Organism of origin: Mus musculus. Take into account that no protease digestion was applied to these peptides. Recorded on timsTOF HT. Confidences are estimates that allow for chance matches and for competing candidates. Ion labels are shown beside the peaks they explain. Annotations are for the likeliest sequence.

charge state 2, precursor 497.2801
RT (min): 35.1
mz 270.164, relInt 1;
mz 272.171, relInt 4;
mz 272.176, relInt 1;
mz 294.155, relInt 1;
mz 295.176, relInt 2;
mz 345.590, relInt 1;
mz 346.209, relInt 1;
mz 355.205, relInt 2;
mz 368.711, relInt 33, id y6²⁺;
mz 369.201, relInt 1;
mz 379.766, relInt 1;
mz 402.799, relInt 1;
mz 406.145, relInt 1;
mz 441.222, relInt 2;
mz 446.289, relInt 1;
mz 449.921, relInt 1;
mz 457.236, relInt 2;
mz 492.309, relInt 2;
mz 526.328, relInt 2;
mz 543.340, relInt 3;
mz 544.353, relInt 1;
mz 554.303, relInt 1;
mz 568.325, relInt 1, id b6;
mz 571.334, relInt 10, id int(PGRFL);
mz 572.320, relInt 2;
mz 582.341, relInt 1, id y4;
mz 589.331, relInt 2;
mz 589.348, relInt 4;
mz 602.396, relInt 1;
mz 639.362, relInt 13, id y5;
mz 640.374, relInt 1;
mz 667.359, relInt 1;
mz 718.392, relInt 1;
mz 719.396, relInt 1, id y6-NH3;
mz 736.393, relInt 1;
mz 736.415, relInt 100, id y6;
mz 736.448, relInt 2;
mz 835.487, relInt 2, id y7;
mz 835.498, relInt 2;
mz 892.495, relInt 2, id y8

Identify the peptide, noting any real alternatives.
TGVPGRFLF (99%)

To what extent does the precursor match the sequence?
The calculated m/z comes out at 497.2795, for an error of +1.3 ppm.

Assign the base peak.
Identity of m/z 736.415: y6 - the last 6 residues (PGRFLF), charge 1+.

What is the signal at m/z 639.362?
m/z 639.362 is assigned as y5, that is, the last 5 residues (GRFLF), charge 1+.

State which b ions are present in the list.
b6.